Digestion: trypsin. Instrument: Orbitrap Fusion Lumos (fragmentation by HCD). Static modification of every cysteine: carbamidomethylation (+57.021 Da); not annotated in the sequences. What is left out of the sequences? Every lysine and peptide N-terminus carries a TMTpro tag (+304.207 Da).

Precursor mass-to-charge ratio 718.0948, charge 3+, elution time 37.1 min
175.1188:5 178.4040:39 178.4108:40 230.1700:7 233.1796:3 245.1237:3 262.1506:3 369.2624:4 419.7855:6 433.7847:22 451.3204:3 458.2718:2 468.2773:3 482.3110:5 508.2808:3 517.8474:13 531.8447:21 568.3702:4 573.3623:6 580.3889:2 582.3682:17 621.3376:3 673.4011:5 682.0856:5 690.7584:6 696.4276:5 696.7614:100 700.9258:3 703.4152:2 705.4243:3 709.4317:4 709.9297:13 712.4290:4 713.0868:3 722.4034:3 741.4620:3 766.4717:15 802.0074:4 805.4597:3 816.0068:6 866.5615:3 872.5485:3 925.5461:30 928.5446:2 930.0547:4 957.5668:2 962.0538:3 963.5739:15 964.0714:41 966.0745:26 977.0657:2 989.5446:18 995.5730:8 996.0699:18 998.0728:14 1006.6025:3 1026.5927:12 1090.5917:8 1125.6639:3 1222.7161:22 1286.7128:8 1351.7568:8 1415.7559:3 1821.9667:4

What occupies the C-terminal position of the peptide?
R (arginine).

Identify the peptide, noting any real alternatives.
KEPVTPSALVLM(ox)SR
Confidence: near certain, 99%
Next best: nothing close

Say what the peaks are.
175.1188 y1
245.1237 y2-NH3
262.1506 y2
369.2624 b1++
433.7847 b2++
458.2718 y4-CH4SO
482.3110 b3++
531.8447 b4++
573.3623 b5-H2O++
582.3682 b5++
621.3376 y5
696.7614 parent-CH4SO+++
700.9258 b8-H2O++
709.9297 b8++
741.4620 y7-CH4SO
766.4717 b9++
805.4597 y7
816.0068 b10++
866.5615 b2
872.5485 b11++
925.5461 y9-CH4SO
989.5446 y9
1026.5927 y10-CH4SO
1090.5917 y10
1125.6639 y11-CH4SO
1222.7161 y12-CH4SO
1286.7128 y12
1351.7568 y13-CH4SO
1415.7559 y13

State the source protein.
Aurora kinase B (AURKB, Q96GD4), residues 31 to 44.

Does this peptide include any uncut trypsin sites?
1 (after K1).

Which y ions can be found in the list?
y1, y2, y5, y7, y9, y10, y12 and y13.

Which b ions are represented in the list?
b1, b2, b3, b4, b5, b8, b9, b10 and b11.